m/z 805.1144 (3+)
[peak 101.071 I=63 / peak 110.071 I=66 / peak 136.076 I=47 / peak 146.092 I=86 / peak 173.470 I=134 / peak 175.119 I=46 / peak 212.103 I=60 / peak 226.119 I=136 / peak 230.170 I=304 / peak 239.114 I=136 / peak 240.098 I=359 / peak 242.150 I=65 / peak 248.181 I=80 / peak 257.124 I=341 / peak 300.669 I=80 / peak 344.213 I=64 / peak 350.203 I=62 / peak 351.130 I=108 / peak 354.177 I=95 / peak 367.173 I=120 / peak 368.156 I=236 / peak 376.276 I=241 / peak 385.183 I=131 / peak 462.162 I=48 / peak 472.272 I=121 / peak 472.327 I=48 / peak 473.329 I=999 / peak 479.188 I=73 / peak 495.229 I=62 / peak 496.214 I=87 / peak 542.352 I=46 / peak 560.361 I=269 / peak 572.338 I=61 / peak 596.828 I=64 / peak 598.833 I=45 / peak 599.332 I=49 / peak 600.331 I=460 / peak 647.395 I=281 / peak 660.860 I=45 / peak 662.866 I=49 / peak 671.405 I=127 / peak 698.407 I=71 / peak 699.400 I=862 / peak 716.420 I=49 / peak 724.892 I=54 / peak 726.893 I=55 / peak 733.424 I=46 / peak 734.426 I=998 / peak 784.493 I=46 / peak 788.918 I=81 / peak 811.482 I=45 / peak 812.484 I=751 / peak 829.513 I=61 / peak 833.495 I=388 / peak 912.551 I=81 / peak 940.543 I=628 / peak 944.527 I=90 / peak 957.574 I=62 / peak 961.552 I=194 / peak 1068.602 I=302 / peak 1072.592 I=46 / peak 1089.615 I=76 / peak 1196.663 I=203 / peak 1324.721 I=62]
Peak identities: Q immonium at 101.071 | intact tag at 230.170 | internal-LQ at 242.150 | internal-QQ at 257.124 | b1 at 344.213 | y1 at 376.276 | internal-QQQ at 385.183 | b2 at 472.272 | y2 at 473.329 | y3-H2O at 542.352 | y3 at 560.361 | a3 at 572.338 | b3 at 600.331 | y4 at 647.395 | a4 at 671.405 | b4 at 699.400 | y5-H2O at 716.420 | y5 at 734.426 | a5 at 784.493 | b5 at 812.484 | y6 at 833.495 | a6 at 912.551 | b6 at 940.543 | y7-NH3 at 944.527 | y7 at 961.552 | b7 at 1068.602 | y8-NH3 at 1072.592 | y8 at 1089.615 | b8 at 1196.663 | b9 at 1324.721
Sequence: (+229.16)-NQQVLQQQQQQVSSSPK(+229.16)
Certainty: 99%
Modifications: a TMT 6/10/11-plex tag on the N-terminus and a TMT 6/10/11-plex tag on K17
Molecular formula: C96[13C]8H175N29[15N]2O34
Error: +3.6 ppm
Share of listed intensity explained: 74%
Bond coverage: 16 of 16
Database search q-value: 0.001
Protein match: non-specific serine/threonine protein kinase (CTHT_0070950, G0SFI5)
Position in protein: 523-539

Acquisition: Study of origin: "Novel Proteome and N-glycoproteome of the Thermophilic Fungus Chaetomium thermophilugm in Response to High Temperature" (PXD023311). Derived from Thermochaetoides thermophila. Digestion was done with trypsin. The mass spectrometer used was Q Exactive Plus, with HCD as the fragmentation method.